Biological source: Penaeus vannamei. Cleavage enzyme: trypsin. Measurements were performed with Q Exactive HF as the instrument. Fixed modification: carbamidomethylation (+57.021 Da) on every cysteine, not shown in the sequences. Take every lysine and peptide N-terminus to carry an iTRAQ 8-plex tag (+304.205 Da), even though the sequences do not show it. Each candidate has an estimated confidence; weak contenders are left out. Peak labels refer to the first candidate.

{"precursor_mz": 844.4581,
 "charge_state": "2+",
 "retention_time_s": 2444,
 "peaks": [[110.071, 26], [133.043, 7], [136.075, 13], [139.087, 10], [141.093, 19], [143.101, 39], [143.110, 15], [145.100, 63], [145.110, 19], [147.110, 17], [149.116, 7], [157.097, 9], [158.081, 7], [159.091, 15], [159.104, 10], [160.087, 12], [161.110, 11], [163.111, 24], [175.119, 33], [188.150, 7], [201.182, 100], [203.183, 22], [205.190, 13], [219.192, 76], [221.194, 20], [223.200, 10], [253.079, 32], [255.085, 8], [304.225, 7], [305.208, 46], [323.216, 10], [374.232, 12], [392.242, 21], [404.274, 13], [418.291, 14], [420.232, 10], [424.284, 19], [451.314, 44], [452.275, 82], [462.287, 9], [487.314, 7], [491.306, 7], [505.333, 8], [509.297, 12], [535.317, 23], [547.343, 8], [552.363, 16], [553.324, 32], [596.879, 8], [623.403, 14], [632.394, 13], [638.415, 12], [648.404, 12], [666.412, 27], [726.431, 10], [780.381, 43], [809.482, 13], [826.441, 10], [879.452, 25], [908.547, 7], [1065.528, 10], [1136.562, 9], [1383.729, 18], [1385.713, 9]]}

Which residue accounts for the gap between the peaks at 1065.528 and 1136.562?
The residue mass of alanine (A) is 71.037, which matches the gap of 71.034.

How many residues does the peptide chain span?
Residues: 9.

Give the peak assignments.
451.314 y1 +K, 552.363 y2 +T, 623.403 y3 +A, 809.482 y4 +W, 908.547 y5 +V, 392.242 b1 +S, 505.333 b2 +L, 780.381 b4 +CD, 879.452 b5 +V, 1065.528 b6 +W, 1136.562 b7 +A, 487.314 b2-H2O, 133.043 imm(C(cam)), 159.091 imm(W), 305.208 cleaved tag

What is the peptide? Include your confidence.
SLCDVWATK [90%]